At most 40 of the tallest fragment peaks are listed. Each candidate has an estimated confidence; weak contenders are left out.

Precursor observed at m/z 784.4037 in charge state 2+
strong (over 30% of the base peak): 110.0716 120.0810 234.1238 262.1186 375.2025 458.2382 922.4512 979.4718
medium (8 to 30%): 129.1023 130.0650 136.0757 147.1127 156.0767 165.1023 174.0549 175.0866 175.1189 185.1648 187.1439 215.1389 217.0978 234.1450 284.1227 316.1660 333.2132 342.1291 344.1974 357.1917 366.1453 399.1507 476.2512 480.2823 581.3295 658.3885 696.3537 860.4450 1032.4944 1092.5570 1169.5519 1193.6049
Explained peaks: 120.0810 [imm F], 129.1023 [y1-H2O], 147.1127 [y1], 187.1439 [int LT-CO], 215.1389 [int LT], 234.1238 [a2], 234.1450 [y2], 262.1186 [b2], 284.1227 [int GPE], 333.2132 [y3], 342.1291 [int PED], 357.1917 [b3-H2O], 375.2025 [b3], 399.1507 [int GPED], 458.2382 [b4-H2O], 476.2512 [b4], 480.2823 [y4], 581.3295 [y5], 696.3537 [y6], 922.4512 [y8], 979.4718 [y9], 1092.5570 [y10], 1193.6049 [y11]
Proposed peptide: NFLTIGPEDTFVSK [very high, 99%]
Modified residues: none
Calculated mass: 1566.7930 Da
Share of listed intensity explained: 73%
Bonds covered: 11 of 13
Precursor neutral mass: 1566.793 Da

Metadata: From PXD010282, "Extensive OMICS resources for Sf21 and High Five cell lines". The study's record names Spodoptera frugiperda and Trichoplusia ni. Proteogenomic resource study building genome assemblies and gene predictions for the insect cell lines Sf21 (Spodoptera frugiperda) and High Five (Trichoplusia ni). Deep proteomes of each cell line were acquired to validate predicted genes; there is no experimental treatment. Digestion: trypsin. Fragment m/z values are singly charged equivalents where a charge could be assigned, and as recorded otherwise.